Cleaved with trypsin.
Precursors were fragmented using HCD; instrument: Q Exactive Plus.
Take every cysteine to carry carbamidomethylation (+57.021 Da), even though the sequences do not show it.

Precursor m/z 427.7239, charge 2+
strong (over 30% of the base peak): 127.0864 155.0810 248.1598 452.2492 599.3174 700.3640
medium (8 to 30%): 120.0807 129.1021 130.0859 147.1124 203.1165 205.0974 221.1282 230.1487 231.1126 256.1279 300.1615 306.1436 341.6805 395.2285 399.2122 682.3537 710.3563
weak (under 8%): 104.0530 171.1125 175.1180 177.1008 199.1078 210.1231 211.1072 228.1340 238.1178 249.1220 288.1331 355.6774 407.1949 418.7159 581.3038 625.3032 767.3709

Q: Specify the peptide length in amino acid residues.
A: Peptide length = 8 residues.

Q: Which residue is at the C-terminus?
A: K, lysine.

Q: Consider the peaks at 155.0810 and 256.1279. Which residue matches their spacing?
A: The gap is 101.0469, which matches threonine (T), residue mass 101.0477.

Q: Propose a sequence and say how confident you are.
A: GPTFGFTK (very strong)

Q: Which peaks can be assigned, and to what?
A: 147.11 = y1; 248.16 = y2; 395.23 = y3; 452.25 = y4; 599.32 = y5; 300.16 = y5++; 700.36 = y6; 399.21 = y7++; 155.08 = b2; 256.13 = b3; 129.10 = y1-H2O; 130.09 = y1-NH3; 230.15 = y2-H2O; 581.30 = y5-H2O; 682.35 = y6-H2O; 341.68 = y6-H2O++; 238.12 = b3-H2O; 127.09 = a2; 228.13 = a3; 418.72 = parent-H2O++; 171.11 = int(PT-CO); 177.10 = int(FG-CO); 199.11 = int(PT); 205.10 = int(FG); 221.13 = int(TF-CO); 231.11 = int(TF-H2O); 249.12 = int(TF); 288.13 = int(TFG-H2O); 306.14 = int(TFG); 120.08 = imm. F

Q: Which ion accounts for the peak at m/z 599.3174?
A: At m/z 599.3174 the ion is y5, which denotes the last 5 residues (FGFTK), charge 1+.

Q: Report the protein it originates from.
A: Uncharacterized protein (AXG93_424s1050, A0A176WDR9), residues 200 to 207.

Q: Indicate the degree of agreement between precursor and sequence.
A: m/z (calc) = 427.7240; error = -0.2 ppm.

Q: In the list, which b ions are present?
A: b2 and b3.